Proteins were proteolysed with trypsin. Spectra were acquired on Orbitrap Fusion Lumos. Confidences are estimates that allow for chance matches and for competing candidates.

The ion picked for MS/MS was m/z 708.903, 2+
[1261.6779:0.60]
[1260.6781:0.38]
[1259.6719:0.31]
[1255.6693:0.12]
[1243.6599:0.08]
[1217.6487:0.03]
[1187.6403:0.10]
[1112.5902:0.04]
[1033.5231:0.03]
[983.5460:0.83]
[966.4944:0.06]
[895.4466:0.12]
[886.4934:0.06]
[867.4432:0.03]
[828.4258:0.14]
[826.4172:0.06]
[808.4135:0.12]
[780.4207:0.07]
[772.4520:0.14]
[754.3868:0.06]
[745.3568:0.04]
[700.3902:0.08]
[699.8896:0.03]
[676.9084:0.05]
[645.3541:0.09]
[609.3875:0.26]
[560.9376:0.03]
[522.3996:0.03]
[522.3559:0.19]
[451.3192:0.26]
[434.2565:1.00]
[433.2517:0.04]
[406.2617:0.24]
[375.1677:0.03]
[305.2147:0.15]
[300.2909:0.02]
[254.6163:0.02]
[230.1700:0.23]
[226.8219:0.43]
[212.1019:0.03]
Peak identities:
212.1019: int PN
305.2147: whole tag
375.1677: int PNY
406.2617: a1
434.2565: b1
451.3192: y1
522.3559: y2
609.3875: y3
645.3541: b3
699.8896: precursor-H2O²⁺
700.3902: precursor-NH3²⁺
772.4520: y4
780.4207: a4
808.4135: b4
886.4934: y5
895.4466: b5
983.5460: y6
Proposed sequence: (tmtpro)-EPNYSAK(tmtpro)
Estimated confidence: 99%
Mods: a TMTpro tag on the N-terminus and a TMTpro tag on K7
Backbone bonds with an ion: 6 of 6
Observed mass: 1415.791 Da